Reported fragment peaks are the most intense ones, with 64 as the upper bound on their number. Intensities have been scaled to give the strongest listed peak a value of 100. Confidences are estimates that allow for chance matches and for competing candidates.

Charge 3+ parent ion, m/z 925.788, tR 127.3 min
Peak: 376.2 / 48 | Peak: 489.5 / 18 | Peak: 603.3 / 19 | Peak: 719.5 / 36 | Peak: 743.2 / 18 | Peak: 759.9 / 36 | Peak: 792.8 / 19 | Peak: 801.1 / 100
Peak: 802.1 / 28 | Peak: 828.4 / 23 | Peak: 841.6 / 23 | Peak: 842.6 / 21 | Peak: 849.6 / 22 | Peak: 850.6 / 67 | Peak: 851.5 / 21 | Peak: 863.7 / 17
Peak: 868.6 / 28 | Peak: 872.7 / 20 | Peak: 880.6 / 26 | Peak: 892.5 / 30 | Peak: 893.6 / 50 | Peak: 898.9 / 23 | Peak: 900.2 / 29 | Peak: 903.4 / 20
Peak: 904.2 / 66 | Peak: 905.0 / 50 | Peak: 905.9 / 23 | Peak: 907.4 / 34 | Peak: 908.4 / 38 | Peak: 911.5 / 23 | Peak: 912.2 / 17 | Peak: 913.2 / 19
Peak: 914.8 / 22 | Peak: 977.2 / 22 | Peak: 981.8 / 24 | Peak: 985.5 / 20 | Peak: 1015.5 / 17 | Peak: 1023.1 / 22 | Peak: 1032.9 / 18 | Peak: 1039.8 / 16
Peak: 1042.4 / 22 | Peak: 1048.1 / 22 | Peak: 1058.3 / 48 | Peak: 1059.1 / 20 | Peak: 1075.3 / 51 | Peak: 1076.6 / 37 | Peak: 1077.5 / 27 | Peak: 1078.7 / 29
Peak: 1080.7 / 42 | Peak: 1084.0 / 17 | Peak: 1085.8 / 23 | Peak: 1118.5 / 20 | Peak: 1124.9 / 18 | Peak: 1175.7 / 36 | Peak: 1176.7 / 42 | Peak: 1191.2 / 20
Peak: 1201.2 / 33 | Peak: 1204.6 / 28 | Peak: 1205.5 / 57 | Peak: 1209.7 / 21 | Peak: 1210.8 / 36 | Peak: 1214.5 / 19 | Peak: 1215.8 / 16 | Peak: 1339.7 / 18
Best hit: LVEYDIDEVVYDEDSPYQNIK[+229.1629]
Reliability: 0.90
Mods: a TMT 6/10/11-plex tag on K21
Chemical formula: C122[13C]4H188N25[15N]O44
Monoisotopic mass: 2774.3377 Da
Explained intensity: 25%
From protein: Spermine synthase (SMS, P52788)
Species: Homo sapiens
Precursor neutral mass: 2774.342 Da
Order not shown by the fragments: L1-E8, D12-D14, S15-Y17, Q18-N19
Ions assigned:
376.2  y1+ +K[+229.1629]
489.5  y2+ +I
719.5  y10++
801.1  y11++ +Y
850.6  y12++ +V
900.2  y13++ +V
1076.6  b9+
1175.7  b10+ +V
849.6  b14++
1023.1  b17++ +SPY
1078.7  y7+ or y16++
1077.5  b9+ iso1

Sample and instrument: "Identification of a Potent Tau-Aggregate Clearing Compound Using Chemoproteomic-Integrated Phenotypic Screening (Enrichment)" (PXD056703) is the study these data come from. In terms of species, the sample is from Homo sapiens. Recorded for this sample: strain: SH-SY5Y; material: cell lysate; extract: streptavidin enrichment of probe-labelled proteins. The protease here was trypsin. Acquisition details: instrument Orbitrap Fusion Lumos, fragmentation CID. Fragment tolerance: 0.5 m/z.